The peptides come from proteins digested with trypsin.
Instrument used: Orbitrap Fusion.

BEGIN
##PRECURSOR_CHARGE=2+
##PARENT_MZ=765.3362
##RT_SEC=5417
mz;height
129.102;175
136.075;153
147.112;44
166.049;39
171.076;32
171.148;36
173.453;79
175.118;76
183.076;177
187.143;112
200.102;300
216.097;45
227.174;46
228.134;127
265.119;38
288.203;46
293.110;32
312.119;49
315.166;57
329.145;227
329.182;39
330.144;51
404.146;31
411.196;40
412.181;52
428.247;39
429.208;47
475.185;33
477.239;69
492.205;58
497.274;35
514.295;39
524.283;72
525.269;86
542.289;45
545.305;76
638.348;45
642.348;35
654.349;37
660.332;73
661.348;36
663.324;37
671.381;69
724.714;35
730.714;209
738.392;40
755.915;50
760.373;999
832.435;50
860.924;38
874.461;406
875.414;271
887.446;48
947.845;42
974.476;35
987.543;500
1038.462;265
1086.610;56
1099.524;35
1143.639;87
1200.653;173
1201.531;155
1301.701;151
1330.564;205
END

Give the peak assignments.
- 175.118: y1
- 477.239: y4
- 663.324: y5
- 760.373: y6
- 1038.462: y8
- 1201.531: y9
- 1330.564: y10
- 200.102: b2
- 329.145: b3
- 492.205: b4
- 183.076: b2-NH3
- 312.119: b3-NH3
- 475.185: b4-NH3
- 216.097: int(NT)
- 265.119: int(EY-CO)
- 293.110: int(EY)
- 136.075: Y immonium

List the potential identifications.
1. AQEYYDPWSNTR [confident, 99%]

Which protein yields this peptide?
Replication-associated recombination protein RarA (ABID13_003153, A0A3E2VKN9, Enterocloster citroniae), residues 2 to 13 (not unique: other genes encoding it, 1).

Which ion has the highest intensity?
The signal at m/z 760.373 corresponds to y6, namely the last 6 residues (PWSNTR), charge 1+.